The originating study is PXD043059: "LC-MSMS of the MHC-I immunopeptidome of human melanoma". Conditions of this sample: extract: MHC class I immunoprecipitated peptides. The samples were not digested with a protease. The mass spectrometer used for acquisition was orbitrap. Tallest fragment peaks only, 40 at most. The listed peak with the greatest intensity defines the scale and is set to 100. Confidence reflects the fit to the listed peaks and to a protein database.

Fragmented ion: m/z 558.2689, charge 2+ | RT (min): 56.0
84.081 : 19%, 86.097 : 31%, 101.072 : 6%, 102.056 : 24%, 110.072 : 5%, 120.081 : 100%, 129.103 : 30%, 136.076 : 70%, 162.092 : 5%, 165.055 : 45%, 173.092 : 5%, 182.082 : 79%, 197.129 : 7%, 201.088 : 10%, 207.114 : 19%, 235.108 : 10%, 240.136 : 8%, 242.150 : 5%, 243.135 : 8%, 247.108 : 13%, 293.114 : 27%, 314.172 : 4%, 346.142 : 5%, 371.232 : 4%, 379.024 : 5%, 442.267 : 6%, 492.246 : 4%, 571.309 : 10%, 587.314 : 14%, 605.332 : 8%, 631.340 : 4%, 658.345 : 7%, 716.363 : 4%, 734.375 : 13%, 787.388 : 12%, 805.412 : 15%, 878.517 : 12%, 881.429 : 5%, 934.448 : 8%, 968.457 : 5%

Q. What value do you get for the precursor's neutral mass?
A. The expression (m/z − 1.00728) × 2 evaluates to 1114.523 Da.

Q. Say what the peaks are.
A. imm F at 120.08 | y1 at 182.08 | imm Y at 136.08 | imm L/I at 86.10 | y2-18 at 293.11 | imm E at 102.06 | imm K-17 at 84.08 | a2 at 207.11 | b7 at 805.41 | b6 at 734.38 | EA internal at 201.09 | b2 at 235.11 | LE internal at 243.14 | b8 at 934.45 | b5 at 605.33 | KLEA internal at 442.27 | b3-18 at 346.14 | EA-28 internal at 173.09 | y8 at 968.46 | y7 at 881.43 | b6-18 at 716.36 | LEA internal at 314.17 | b4 at 492.25 | EKL internal at 371.23

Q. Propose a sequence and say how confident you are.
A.
* FSEKLEAEY 99%

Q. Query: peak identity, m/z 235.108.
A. For m/z 235.108, the assignment is b2: the first 2 residues (FS), charge 1+.